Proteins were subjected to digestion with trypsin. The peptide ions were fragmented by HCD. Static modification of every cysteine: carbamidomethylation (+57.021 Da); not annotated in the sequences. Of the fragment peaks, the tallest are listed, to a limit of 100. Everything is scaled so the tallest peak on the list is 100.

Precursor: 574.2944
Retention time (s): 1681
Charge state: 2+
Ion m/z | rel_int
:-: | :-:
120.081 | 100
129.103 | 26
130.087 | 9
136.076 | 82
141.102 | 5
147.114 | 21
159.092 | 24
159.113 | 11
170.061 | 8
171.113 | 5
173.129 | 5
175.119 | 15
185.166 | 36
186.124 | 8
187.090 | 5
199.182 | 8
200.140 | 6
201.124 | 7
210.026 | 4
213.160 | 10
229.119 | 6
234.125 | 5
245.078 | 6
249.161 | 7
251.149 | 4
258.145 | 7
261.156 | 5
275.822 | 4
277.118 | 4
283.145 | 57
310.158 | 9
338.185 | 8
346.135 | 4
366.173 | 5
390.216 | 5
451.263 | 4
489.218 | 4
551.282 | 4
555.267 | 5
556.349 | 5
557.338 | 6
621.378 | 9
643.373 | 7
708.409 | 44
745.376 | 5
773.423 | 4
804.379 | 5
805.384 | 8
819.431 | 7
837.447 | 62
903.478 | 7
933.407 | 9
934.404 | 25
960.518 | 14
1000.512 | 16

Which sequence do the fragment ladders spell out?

The precursor ion at m/z 574.2944 carries charge 2+, so its neutral mass is 1146.574 Da.

y series read C-terminus first; origin at water plus a proton (19.018):
y1 175.119: +156.101 = R
y2 338.185: +163.066 = Y
y3 451.263: +113.078 = L/I
y5 621.378: +170.115 = possibly A + V, or G + L/I (order not shown)
y6 708.409: +87.031 = S
y7 837.447: +129.038 = E
y8 1000.512: +163.065 = Y
Step from the last y ion to MH+: 147.07 = F

Combined: FYES<170.115>LYR. These steps give only the mass of each gap. I and L are not distinguished.

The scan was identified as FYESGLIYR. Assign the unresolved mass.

170.115 Da is GL, whose residues add up to 170.106.
Total: 1146.571 Da calculated, 1146.574 Da from the precursor.

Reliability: near certain
Matched peaks: y1 at 175.119, y2 at 338.185, y3 at 451.263, y5 at 621.378, y6 at 708.409, y7 at 837.447, y8 at 1000.512, y7-H2O at 819.431, a2 at 283.145, int. GL at 171.113, int. SGL at 258.145, F immonium at 120.081, Y immonium at 136.076